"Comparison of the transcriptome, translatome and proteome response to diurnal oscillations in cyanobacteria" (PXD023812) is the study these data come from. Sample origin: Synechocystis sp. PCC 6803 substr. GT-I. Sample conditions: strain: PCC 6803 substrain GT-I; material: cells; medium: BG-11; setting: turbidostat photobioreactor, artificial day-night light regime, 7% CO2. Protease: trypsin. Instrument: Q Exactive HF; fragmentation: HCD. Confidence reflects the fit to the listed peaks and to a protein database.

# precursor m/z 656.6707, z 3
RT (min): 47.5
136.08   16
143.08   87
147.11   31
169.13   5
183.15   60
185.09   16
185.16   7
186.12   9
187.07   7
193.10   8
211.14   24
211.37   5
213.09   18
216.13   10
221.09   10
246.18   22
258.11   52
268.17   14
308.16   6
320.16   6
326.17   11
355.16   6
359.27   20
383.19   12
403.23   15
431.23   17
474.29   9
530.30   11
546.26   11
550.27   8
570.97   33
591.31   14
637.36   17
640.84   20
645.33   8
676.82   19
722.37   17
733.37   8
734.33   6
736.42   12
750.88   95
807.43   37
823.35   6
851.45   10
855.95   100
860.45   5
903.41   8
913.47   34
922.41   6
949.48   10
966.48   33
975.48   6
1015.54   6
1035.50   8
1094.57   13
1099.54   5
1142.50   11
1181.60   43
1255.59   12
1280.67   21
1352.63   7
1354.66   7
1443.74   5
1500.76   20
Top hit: AADPIGYVSKDDVYDLVK - very strong
Mods: none; Formula: C89H138N20O30; Precursor error: +0.8 ppm; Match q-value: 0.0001
Identified fragments: 147.11: y1, 246.18: y2, 359.27: y3, 474.29: y4, 637.36: y5, 736.42: y6, 851.45: y7, 966.48: y8, 1094.57: y9, 1181.60: y10, 591.31: y10(2+), 1280.67: y11, 640.84: y11(2+), 1443.74: y12, 722.37: y12(2+), 1500.76: y13, 750.88: y13(2+), 807.43: y14(2+), 855.95: y15(2+), 570.97: y15(3+), 913.47: y16(2+), 143.08: b2, 258.11: b3, 355.16: b4, 1099.54: b11-H2O, 183.15: internal-PI-CO, 185.09: internal-DP-CO, 187.07: internal-AD, 193.10: internal-GY-CO, 211.14: internal-PI, 213.09: internal-DP, 216.13: internal-SK, 221.09: internal-GY, 268.17: internal-PIG, 320.16: internal-GYV, 326.17: internal-DPI, 383.19: internal-DPIG, 431.23: internal-PIGY, 530.30: internal-PIGYV, 136.08: Y immonium